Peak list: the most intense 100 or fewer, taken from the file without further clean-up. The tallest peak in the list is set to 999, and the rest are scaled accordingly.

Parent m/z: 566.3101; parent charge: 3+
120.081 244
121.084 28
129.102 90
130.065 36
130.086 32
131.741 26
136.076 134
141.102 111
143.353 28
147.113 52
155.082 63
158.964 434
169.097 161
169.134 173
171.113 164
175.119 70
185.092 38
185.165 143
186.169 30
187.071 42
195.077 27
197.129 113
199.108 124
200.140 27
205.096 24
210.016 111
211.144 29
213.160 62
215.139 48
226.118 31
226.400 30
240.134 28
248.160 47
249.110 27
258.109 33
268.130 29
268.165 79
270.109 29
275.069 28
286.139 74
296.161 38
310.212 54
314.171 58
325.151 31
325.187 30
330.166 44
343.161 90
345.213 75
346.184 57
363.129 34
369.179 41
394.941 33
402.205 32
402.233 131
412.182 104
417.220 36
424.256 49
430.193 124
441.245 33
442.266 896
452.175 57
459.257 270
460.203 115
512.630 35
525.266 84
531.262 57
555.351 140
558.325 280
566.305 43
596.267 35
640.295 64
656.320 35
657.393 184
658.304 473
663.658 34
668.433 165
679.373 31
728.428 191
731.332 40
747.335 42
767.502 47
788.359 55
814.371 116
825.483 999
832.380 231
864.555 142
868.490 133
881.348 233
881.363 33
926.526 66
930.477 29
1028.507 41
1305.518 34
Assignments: 147.113: y1 +K, 248.160: y2 +T, 402.233: y4 +PG, 459.257: y5 +G, 558.325: y6 +V, 657.393: y7 +V, 728.428: y8 +A, 825.483: y9 +P, 926.526: y10 +T, 199.108: b2 +[Delta:H(2)C(2)]-TA, 286.139: b3 +S, 343.161: b4 +G, 430.193: b5 +S, 658.304: b7 +ID, 129.102: y1-H2O, 130.086: y1-NH3, 441.245: y5-H2O, 268.130: b3-H2O, 325.151: b4-H2O, 412.182: b5-H2O, 525.266: b6-H2O, 640.295: b7-H2O, 171.113: a2, 566.305: prec^3, 268.165: internal PAV, 330.166: internal DIT, 424.256: internal PAVVG
Sequence: [Delta:H(2)C(2)]-TASGSIDITPAVVGPGTK
Confidence: probable, 85%
Also possible: none of these (outside chance, 15%)
Modified residues: an acetaldehyde adduct on the N-terminus; Error: +2.4 ppm; Share of listed intensity explained: 41%; Backbone bonds with an ion: 14 of 17; Precursor neutral mass: 1695.908 Da; Order not shown by the fragments: T1-A2, I6-D7, P15-G16

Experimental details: Derived from Nitrososphaera viennensis EN76. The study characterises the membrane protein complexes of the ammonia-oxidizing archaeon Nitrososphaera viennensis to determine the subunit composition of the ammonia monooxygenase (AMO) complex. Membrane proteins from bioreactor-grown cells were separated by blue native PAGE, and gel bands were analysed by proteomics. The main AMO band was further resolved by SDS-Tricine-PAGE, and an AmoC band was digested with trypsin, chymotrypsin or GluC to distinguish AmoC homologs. Protein digestion was performed with trypsin. Mass spectrometer: Q Exactive HF. Peaks come from MaxQuant's processed lists, in which most multiply charged fragments are given as 1+.